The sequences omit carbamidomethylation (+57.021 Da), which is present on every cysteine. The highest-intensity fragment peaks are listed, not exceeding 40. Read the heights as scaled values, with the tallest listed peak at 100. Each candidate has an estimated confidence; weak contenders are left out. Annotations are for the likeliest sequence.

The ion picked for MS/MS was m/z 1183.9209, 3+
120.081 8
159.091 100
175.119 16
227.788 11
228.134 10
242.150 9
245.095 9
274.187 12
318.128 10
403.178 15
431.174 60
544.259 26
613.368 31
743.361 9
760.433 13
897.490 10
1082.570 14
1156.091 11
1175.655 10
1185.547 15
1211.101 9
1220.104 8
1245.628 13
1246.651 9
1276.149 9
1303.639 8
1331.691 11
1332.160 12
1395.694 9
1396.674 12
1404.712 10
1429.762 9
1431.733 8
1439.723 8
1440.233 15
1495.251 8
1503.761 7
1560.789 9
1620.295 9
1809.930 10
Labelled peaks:
120.081 → imm. F
159.091 → imm. W
175.119 → y1
242.150 → int(IQ)
245.095 → b2
274.187 → y2
318.128 → int(MW)
403.178 → a3
431.174 → b3
544.259 → b4
613.368 → y5
743.361 → b6
760.433 → y6
897.490 → y7
1082.570 → y9
1211.101 → y21-NH3++
1245.628 → y10
1276.149 → y22++
1395.694 → y24-NH3++
1429.762 → y12
1439.723 → y25++
1440.233 → y25++ M+1
1495.251 → y26-NH3++
1503.761 → y26++
Possible identities:
#1 [Acetyl]-AMWIQAQQLQGDALHQMQALYGQHFPIEVR - good, 90%
PTMs: acetylation on the N-terminus | Elemental formula: C159H241N45O44S2 | Intensity explained: 73% | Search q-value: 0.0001 | From protein: Signal transducer and activator of transcription 5B (Stat5b, P42232) | Protein's organism: Mus musculus | Stretches of unproven order: A1-M2, L9-Q18, A19-L20, G22-Q23, P26-E28

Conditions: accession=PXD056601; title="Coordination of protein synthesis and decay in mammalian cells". Species: Mus musculus. The peptides come from proteins digested with trypsin. Measured on Orbitrap Exploris 480 (HCD).